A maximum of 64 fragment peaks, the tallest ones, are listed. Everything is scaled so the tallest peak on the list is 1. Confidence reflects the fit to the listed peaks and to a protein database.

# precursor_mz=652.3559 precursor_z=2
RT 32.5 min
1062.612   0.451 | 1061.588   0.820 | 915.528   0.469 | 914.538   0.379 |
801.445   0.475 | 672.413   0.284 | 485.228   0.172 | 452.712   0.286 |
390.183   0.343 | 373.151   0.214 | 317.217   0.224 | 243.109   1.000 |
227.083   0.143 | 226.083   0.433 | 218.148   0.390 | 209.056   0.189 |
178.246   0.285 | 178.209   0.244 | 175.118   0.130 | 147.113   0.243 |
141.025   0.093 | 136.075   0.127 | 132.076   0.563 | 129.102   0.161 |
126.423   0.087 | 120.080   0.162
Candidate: NQFLENQLVAK (0.99)
Formula: C58H94N16O18
Calculated monoisotopic mass: 1302.6932 Da
Share of listed intensity explained: 61%
Bonds covered: 7 of 10
Peak identities: 120.080 -> immonium F; 129.102 -> y1-H2O; 147.113 -> y1; 218.148 -> y2; 226.083 -> b2-NH3; 243.109 -> b2; 317.217 -> y3; 373.151 -> b3-NH3; 390.183 -> b3; 672.413 -> y6; 801.445 -> y7; 914.538 -> y8; 1061.588 -> y9

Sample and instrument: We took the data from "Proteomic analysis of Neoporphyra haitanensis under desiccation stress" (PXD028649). The origin of the sample is Pyropia haitanensis. Sample conditions: material: thalli; treatment: hydrated (control). Proteins were cut into peptides with trypsin. How were the spectra acquired? On Orbitrap Fusion Lumos, using HCD.